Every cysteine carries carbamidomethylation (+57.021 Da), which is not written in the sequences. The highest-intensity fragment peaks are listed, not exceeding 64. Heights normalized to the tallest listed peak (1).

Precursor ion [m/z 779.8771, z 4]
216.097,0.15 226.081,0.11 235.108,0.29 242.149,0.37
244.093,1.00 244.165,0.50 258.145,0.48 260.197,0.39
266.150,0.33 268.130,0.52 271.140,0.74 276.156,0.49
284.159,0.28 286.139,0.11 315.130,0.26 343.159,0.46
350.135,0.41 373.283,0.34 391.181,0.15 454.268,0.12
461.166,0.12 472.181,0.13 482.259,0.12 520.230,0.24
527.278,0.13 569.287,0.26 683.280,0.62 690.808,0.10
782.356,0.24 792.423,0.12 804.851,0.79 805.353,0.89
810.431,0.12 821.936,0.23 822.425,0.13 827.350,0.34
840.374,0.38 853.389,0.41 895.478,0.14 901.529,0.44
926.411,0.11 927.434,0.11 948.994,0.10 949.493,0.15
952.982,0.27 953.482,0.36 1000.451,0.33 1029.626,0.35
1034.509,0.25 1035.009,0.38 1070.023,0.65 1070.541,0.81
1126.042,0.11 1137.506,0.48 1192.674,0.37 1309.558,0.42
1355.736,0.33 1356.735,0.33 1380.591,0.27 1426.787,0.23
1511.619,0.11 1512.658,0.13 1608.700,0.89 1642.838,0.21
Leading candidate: VAAPSTPVSITGLNEAPMAGDHFAVYEDEK (almost certain)
Modifications: none | Molecular formula: C137H210N34O47S | Monoisotopic mass: 3115.4808 Da | Explained intensity: 52% | Backbone bonds with an ion: 16 of 29 | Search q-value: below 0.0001 | Source protein: Translation initiation factor IF-2 (infB, Q8DVP9) | Organism: Streptococcus mutans | Precursor neutral mass: 3115.479 Da | Residues the ladder does not order: V1-A3, P4-T6, P7-S9, I10-E15, G20-D21, E29-K30
Labelled peaks:
244.093 → int(AGD)
1608.700 → y14
805.353 → y14^2+ isotope
804.851 → y14^2+
683.280 → y5
268.130 → int(PST-H2O)
276.156 → y2
258.145 → y2-H2O
1137.506 → y9
1309.558 → y11
853.389 → y7
840.374 → y15^2+
242.149 → b3
1000.451 → y8
266.150 → int(PVS-H2O)
284.159 → int(PVS)
1380.591 → y12
569.287 → int(PSTPVS)
315.130 → int(NEA)
782.356 → y6
520.230 → y4
391.181 → y3
527.278 → b6
472.181 → int(PMAGD)
792.423 → b9-H2O
482.259 → int(PSTPV)
810.431 → b9
286.139 → int(PST)
1511.619 → y13
690.808 → y12^2+
Probable co-eluting peptide: AQAYDFSEAYYKTENAILIK (3+, m/z 780.06): y2 260.197, b3 271.140, y8 901.529, y9 1029.626, y12 1426.787

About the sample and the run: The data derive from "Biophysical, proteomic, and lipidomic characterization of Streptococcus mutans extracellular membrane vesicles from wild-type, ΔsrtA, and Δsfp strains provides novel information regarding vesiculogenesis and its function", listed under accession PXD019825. The sample was prepared from Streptococcus mutans serotype C. Digestion enzyme: trypsin. The instrument was Q Exactive HF.